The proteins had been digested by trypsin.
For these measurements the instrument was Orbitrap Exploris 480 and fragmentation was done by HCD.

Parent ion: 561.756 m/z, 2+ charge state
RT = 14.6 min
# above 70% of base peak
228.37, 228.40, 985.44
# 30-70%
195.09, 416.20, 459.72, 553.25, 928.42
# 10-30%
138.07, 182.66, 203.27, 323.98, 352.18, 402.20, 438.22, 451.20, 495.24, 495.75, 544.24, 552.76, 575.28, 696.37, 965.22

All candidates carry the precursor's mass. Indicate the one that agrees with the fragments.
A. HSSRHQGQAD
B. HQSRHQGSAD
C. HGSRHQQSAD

C, namely HGSRHQQSAD. How many b and y ions match? 3 for A, 4 for B and 9 for C.

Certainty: confident
Fragment matches: b2 (195.09) | b6++ (352.18) | b7++ (416.20) | b4 (438.22) | b8-NH3++ (451.20) | b8++ (459.72) | b9++ (495.24) | b9++ M+1 (495.75) | p-H2O++ (552.76) | p-NH3++ (553.25) | b5 (575.28) | y8 (928.42) | y9 (985.44)